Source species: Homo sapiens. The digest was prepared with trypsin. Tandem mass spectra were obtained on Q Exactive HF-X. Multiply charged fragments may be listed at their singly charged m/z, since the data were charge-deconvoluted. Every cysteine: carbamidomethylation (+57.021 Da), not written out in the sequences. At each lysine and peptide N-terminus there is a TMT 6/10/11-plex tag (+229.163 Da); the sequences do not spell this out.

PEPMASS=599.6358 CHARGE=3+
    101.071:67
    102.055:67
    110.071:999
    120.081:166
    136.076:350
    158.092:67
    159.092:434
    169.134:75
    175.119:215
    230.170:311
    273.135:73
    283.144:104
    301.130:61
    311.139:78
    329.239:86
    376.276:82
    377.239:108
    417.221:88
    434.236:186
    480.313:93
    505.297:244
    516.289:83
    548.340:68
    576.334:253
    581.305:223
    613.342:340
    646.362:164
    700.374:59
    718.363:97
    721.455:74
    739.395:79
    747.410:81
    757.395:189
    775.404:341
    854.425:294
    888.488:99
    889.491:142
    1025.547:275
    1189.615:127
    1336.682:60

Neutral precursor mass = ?
First m/z − 1.00728, then × 3: 1795.886 Da.

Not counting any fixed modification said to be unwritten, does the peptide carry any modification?
No, none.

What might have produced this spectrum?
FQAYDWGSPVQNR
Confidence: very high

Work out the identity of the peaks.
159.09	immonium W
136.08	immonium Y
613.34	y_5+
230.17	tag ion
854.43	b_5+
576.33	b_3+
505.30	b_2+
175.12	y_1+
757.40	y_7+
120.08	immonium F
377.24	b_1+
417.22	y_3+
516.29	y_4+
739.40	b_4+
548.34	a_3+
101.07	immonium Q
158.09	y_1-NH3+
700.37	y_6+

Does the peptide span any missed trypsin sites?
No missed sites.

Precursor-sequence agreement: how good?
Theoretical m/z 599.6354; mass error +0.6 ppm.

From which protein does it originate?
Gastric triacylglycerol lipase (LIPF, P07098), residues 303 to 315.